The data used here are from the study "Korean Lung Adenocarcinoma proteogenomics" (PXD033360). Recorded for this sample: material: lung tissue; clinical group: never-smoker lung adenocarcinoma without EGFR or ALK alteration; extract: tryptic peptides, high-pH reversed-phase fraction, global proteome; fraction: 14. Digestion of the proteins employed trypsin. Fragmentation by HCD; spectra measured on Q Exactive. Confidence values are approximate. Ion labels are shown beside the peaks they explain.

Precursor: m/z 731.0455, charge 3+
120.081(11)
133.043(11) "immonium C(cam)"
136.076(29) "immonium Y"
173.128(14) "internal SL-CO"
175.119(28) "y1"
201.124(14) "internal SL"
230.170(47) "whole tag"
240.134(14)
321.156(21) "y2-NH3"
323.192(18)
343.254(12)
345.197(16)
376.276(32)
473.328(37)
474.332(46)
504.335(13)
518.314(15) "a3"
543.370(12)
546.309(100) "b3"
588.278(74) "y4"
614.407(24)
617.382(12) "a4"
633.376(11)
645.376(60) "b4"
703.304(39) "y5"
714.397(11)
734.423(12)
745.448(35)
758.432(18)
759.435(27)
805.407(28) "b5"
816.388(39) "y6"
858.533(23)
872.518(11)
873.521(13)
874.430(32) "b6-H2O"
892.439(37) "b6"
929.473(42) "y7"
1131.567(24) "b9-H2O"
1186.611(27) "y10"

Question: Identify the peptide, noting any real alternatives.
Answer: (tmt)-TSQVC(cam)SLGSLLLDSYYR, probability 99%

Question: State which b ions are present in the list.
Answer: b3, b4, b5 and b6.

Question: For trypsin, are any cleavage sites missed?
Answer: None present.

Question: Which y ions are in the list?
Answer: y1, y4, y5, y6, y7 and y10.